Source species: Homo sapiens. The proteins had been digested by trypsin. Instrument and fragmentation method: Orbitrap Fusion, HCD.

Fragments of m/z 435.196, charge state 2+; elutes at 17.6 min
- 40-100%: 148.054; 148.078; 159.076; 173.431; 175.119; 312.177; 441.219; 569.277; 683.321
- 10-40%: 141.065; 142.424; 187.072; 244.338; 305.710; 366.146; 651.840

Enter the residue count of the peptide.
Length: 7 residues.

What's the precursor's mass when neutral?
Applying (m/z − 1.00728) × 2 yields 868.377 Da.

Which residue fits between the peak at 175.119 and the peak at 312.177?
Gap 137.058: histidine (H), residue mass 137.059.

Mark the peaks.
y1 (175.119); y2 (312.177); y3 (441.219); y4 (569.277); y5 (683.321); b2 (187.072); a2 (159.076)

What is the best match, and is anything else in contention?
1. GENQEHR (0.99)

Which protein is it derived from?
Protein LSM14 homolog A (LSM14A, Q8ND56), residues 231 to 237.

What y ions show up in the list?
y1, y2, y3, y4 and y5.

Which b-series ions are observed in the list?
b2.